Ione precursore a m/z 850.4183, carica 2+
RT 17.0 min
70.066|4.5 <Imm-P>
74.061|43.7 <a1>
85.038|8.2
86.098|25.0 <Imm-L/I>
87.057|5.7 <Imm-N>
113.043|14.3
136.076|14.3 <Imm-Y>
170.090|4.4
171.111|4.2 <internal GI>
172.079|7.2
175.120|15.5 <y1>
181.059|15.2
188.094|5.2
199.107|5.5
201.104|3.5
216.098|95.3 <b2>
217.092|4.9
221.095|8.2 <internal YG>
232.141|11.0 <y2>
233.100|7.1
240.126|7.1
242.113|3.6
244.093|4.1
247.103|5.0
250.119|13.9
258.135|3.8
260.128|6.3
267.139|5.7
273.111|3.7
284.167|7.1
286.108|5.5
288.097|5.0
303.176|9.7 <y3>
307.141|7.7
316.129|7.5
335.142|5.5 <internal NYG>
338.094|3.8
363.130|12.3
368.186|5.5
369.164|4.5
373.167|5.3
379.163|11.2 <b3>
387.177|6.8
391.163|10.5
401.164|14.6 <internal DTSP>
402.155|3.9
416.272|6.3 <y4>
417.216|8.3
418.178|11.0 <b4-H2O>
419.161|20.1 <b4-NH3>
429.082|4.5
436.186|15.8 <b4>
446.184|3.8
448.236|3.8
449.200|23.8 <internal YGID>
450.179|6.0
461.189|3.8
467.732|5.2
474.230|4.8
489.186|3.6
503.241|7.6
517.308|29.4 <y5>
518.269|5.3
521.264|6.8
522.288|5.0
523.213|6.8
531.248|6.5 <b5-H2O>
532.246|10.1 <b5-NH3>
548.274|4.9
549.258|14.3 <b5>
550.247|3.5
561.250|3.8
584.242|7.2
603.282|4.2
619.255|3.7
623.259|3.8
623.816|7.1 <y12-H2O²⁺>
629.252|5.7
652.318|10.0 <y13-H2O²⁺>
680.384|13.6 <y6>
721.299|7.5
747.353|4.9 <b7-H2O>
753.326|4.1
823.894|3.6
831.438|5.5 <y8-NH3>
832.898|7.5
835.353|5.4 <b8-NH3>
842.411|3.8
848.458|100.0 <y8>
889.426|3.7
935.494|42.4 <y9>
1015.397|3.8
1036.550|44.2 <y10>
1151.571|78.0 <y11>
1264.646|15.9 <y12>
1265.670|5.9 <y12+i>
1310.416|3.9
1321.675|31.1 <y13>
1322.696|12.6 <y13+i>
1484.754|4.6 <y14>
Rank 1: TNYGIDTSPAYTIAGR
Conf.: confident
Mass error: +0.4 ppm
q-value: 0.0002
Source protein: Outer dense fiber protein 3B-like (LOC113219360, A0A7M7MVW1)
Protein positions: 54-69
Precursor neutral mass: 1698.822 Da
Peptide ends: one end was not made by the enzyme

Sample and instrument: Sample source (organism): Apis mellifera. Sample conditions: material: sperm; time: adult male, 2-3 weeks after emergence; method: MudPIT, strong cation exchange then C18, Agilent QTOF. The peptides result from digestion with trypsin.